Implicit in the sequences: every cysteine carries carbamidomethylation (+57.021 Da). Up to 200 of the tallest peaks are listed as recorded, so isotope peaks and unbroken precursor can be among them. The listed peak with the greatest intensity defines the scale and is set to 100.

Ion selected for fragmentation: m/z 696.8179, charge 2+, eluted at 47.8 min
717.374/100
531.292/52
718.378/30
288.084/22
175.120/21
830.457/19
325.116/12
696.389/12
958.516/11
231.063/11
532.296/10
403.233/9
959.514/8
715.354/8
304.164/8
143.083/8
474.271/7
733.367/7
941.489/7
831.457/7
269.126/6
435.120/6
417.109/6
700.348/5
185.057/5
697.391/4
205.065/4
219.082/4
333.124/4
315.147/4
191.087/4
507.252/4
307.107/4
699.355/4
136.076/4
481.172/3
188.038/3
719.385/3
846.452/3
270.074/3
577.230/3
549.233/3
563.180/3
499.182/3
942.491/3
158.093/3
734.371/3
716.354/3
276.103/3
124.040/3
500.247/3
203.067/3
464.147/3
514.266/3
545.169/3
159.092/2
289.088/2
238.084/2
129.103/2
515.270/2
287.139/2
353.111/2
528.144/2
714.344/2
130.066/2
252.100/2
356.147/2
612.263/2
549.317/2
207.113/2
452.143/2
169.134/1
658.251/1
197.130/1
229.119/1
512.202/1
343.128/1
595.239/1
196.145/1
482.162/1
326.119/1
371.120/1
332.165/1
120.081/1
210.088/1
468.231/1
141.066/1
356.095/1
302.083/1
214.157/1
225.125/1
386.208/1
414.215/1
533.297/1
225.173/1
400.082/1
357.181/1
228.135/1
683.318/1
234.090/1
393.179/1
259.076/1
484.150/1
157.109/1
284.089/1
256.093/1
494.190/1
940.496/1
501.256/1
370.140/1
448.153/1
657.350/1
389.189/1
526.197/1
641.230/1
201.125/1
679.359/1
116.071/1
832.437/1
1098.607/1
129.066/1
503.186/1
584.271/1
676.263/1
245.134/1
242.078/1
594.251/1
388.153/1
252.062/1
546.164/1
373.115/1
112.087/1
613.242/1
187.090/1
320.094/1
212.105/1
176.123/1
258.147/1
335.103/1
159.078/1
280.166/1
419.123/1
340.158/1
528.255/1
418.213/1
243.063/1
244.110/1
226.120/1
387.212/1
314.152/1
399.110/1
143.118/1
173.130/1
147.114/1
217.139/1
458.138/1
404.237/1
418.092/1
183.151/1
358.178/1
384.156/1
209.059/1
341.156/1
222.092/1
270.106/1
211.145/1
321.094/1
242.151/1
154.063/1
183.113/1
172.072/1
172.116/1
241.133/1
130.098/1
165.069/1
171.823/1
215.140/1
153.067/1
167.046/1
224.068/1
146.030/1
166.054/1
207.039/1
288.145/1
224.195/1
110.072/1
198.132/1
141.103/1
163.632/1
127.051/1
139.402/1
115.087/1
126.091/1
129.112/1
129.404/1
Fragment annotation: [(175.120, "y1 +R"), (304.164, "y2 +E"), (403.233, "y3 +V"), (474.271, "y4 +A"), (531.292, "y5 +G"), (717.374, "y6 +W"), (830.457, "y7 +I"), (958.516, "y8 +Q"), (231.063, "b2 +DD"), (288.084, "b3 +G"), (435.120, "b4 +M[Oxidation]"), (563.180, "b5 +Q"), (676.263, "b6 +I"), (157.109, "y1-H2O"), (158.093, "y1-NH3"), (287.139, "y2-NH3"), (386.208, "y3-NH3"), (514.266, "y5-NH3"), (699.355, "y6-H2O"), (700.348, "y6-NH3"), (941.489, "y8-NH3"), (270.074, "b3-H2O"), (371.120, "b4-CH4SO"), (417.109, "b4-H2O"), (499.182, "b5-CH4SO"), (545.169, "b5-H2O"), (612.263, "b6-CH4SO"), (658.251, "b6-H2O"), (203.067, "a2"), (129.066, "GA internal"), (201.125, "VE-CO internal"), (205.065, "GM[Oxidation] internal"), (214.157, "QI-CO internal"), (228.135, "GAV internal"), (229.119, "VE internal"), (242.151, "QI internal"), (244.110, "WG internal"), (276.103, "M[Oxidation]Q internal"), (315.147, "WGA internal"), (320.094, "DGM[Oxidation] internal"), (333.124, "GM[Oxidation]Q internal"), (357.181, "GAVE internal"), (389.189, "M[Oxidation]QI internal"), (414.215, "WGAV internal"), (448.153, "DGM[Oxidation]Q internal"), (112.087, "R-NH3 immonium"), (159.092, "W immonium"), (176.123, "y1 iso1"), (288.145, "y2-NH3 iso1"), (289.088, "b3 iso1"), (404.237, "y3 iso1"), (532.296, "y5 iso1"), (533.297, "y5 iso2"), (718.378, "y6 iso1"), (719.385, "y6 iso2"), (831.457, "y7 iso1"), (942.491, "y8-NH3 iso1"), (959.514, "y8 iso1")]
Possible identities:
* DDGM[Oxidation]QIWGAVER | 0.99
PTMs: oxidation on M4
Molecular formula: C58H89N17O21S
Explained intensity: 66%
Protein match: Polyunsaturated fatty acid lipoxygenase ALOX15B (ALOX15B, O15296)
Position in protein: 475-486
Protein's organism: Homo sapiens
Precursor neutral mass: 1391.621 Da
Order not shown by the fragments: none

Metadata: This one is from Homo sapiens. Digestion: trypsin. Fragmentation used: HCD.